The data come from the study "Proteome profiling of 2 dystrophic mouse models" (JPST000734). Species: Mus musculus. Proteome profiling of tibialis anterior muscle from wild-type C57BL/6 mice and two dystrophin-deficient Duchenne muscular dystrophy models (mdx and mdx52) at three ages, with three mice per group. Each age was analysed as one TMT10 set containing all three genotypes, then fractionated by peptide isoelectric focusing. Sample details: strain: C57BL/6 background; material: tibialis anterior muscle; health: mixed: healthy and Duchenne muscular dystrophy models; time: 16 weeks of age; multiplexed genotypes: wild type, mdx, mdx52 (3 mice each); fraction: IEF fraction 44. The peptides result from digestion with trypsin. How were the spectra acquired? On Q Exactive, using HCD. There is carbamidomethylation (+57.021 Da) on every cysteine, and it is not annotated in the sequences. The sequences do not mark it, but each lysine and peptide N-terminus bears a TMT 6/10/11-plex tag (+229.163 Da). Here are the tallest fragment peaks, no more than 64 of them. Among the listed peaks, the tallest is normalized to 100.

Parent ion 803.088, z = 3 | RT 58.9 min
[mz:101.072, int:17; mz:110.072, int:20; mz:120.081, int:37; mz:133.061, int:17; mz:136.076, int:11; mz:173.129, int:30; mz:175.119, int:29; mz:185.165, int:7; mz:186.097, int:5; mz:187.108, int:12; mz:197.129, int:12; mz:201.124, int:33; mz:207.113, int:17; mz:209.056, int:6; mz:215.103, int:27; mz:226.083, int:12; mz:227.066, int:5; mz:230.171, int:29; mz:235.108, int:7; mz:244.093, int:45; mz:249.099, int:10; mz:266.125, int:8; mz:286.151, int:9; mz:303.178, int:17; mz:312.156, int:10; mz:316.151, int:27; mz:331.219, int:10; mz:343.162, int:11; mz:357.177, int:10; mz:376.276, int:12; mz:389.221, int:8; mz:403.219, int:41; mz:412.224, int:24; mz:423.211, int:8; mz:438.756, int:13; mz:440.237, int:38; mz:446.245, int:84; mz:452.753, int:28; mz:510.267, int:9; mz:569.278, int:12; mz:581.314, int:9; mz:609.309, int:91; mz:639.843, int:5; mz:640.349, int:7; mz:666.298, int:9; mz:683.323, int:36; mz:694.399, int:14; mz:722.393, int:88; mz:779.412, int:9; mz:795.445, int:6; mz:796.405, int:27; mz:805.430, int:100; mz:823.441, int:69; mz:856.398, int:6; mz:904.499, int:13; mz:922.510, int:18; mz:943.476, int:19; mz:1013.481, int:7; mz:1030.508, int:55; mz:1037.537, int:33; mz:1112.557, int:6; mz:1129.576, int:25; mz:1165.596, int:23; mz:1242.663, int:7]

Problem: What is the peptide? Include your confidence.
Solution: TDYLTVDQLVSFLNEHQR (almost certain, 99%)

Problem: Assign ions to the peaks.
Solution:
101.072	imm(Q)
110.072	imm(H)
120.081	imm(F)
136.076	imm(Y)
173.129	int(TV-28)
175.119	y1
187.108	int(VS)
201.124	int(TV)
207.113	int(SF-28)
215.103	int(VD)
230.171	whole tag
235.108	int(SF)
244.093	int(DQ)
266.125	int(HQ)
286.151	y2-17
303.178	y2
316.151	int(TVD)
331.219	b1
343.162	int(VDQ)
357.177	int(DQL)
423.211	y3-17
440.237	y3
446.245	b2
569.278	y4
581.314	a3
609.309	b3
666.298	y5-17
683.323	y5
694.399	a4
722.393	b4
795.445	a5
796.405	y6
805.430	b5-18
823.441	b5
904.499	b6-18
922.510	b6
943.476	y7
1013.481	y8-17
1030.508	y8
1037.537	b7
1112.557	y9-17
1129.576	y9
1165.596	b8
1242.663	y10

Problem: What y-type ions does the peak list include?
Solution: y1, y2, y3, y4, y5, y6, y7, y8, y9 and y10.

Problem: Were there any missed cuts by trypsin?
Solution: No missed cleavages.

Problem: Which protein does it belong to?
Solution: 1-phosphatidylinositol 4,5-bisphosphate phosphodiesterase (Plcb4, Q91UZ1), residues 234 to 251.